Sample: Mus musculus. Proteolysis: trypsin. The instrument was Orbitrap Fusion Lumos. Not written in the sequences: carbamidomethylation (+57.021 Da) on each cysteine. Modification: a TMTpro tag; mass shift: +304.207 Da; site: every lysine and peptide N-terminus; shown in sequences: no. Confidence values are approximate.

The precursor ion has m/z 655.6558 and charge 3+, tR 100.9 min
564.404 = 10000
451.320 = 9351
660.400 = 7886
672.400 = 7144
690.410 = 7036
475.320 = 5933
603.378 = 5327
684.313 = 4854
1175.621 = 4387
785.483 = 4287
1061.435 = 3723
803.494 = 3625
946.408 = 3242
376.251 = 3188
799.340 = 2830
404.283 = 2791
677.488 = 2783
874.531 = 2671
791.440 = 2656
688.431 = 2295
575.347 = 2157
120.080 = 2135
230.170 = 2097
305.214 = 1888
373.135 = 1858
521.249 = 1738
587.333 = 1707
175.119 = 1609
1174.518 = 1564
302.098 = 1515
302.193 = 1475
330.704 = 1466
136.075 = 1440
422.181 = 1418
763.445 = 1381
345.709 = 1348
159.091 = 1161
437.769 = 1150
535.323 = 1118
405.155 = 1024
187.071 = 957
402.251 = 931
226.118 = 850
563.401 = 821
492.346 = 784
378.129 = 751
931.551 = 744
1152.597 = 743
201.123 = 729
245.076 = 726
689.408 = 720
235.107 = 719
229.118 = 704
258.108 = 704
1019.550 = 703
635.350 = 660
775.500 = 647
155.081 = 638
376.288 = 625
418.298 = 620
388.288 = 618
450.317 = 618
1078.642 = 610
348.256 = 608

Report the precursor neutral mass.
The calculation (m/z − 1.00728) × 3 returns 1963.946 Da.

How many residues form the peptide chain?
Length: 14 residues.

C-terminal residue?
R, that is, arginine.

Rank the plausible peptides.
AVQGMLDFDYVCSR 99%

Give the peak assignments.
175.119,y_1
422.181,y_3
521.249,y_4
684.313,y_5
799.340,y_6
946.408,y_7
1061.435,y_8
1174.518,y_9
376.251,b_1
475.320,b_2
603.378,b_3
660.400,b_4
791.440,b_5
1019.550,b_7
405.155,y_3-NH3
348.256,a_1
763.445,a_5
378.129,internal DFD
120.080,immonium F
136.075,immonium Y
305.214,tag ion

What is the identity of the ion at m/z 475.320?
The peak at m/z 475.320 is the ion b_2, which here means the first 2 residues (AV), charge 1+.

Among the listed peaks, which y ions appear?
y1, y3, y4, y5, y6, y7, y8 and y9.

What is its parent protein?
ATP-citrate synthase (Acly, Q91V92), residues 498 to 511.